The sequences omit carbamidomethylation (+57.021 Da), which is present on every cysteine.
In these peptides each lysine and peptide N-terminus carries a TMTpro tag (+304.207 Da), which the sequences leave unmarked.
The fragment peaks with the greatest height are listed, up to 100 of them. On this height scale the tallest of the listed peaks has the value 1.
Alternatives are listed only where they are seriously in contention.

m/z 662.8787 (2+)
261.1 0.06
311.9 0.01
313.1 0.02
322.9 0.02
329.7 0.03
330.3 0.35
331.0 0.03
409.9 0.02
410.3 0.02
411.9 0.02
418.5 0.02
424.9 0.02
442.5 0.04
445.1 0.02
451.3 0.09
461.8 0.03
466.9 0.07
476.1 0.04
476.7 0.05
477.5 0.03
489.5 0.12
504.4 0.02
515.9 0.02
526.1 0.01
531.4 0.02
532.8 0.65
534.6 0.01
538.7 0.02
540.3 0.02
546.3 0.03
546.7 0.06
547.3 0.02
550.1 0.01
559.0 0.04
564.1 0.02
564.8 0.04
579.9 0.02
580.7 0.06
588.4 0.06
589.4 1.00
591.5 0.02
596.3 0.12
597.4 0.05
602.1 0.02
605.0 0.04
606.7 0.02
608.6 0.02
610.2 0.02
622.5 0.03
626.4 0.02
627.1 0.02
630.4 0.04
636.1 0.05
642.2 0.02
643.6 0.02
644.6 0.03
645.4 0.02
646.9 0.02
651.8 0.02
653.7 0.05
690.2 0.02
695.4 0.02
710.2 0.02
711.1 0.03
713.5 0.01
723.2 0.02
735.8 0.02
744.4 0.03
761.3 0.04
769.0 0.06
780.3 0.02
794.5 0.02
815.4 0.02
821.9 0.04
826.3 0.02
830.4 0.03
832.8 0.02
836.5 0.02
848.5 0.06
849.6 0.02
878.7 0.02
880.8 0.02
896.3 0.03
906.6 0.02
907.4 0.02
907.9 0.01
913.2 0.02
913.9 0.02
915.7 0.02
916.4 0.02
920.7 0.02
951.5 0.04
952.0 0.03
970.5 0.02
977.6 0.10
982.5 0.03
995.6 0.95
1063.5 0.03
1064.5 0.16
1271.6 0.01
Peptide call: IIVMSFPVD
Posterior probability: 0.99
Molecular formula: C56[13C]7H102N10[15N]2O16S
Calculated mass: 1323.7433 Da
Precursor mass error: -0.3 ppm
Explained intensity: 30%
Bond coverage: 4 of 8
Protein: Auxilin (Dnajc6, Q80TZ3)
Protein's organism: Mus musculus
Termini: one end was not made by the enzyme
Labelled peaks: 330.3 = y3, 546.3 = y5-H2O, 630.4 = b3, 761.3 = b4, 830.4 = b5-H2O, 848.5 = b5, 849.6 = b5 iso1, 977.6 = b6-H2O, 995.6 = b6, 1064.5 = a7

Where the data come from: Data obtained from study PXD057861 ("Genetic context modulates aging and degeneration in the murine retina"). Sample source (organism): Mus musculus. Experimental condition: material: retina; mixed conditions: nine mouse strains at 4, 12 and 18 months, both sexes, plus pooled carrier channel. Digestion of the proteins employed trypsin. Spectra were recorded on Orbitrap Eclipse using CID fragmentation. Fragments were measured at unit resolution, so match them within 0.5 m/z.